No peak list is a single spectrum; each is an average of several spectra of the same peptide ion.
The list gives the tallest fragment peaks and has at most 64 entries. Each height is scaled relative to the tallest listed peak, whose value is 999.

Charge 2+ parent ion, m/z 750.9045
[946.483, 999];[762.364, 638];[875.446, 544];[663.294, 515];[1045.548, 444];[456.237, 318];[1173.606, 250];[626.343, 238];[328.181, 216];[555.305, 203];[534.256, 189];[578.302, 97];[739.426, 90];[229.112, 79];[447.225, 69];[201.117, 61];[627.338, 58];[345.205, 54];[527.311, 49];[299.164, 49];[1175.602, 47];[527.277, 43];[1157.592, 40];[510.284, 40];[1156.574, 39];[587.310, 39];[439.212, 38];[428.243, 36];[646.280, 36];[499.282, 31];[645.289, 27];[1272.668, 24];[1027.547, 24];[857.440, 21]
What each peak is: y4+ = 447.23, y5+ +S = 534.26, y6+ +E = 663.29, y7+ +V = 762.36, y8+ +L = 875.45, y9+ +A = 946.48, y10+ +V = 1045.55, y11+ +Q = 1173.61, y11++ = 587.31, y12+ +V = 1272.67, b2+ +DL = 229.11, b3+ +V = 328.18, b4+ +Q = 456.24, b5+ +V = 555.31, b6+ +A = 626.34, b7+ +L = 739.43, y6-H2O+ = 645.29, y8-H2O+ = 857.44, y10-H2O+ = 1027.55, y11-NH3+ = 1156.57, y11-H2O++ = 578.30, b4-NH3+ = 439.21, a2+ = 201.12, a4+ = 428.24, a5+ = 527.31, QVA internal = 299.16, b6+ isotope = 627.34, y11-NH3+ isotope = 1157.59
Putative peptide: DLVQVALVESNSAR, 99%
PTMs: none; Matched intensity: 96%; Residues the ladder does not order: D1-L2, N11-R14

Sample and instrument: The sample was obtained from Zea mays. Tandem mass spectra were obtained by CID.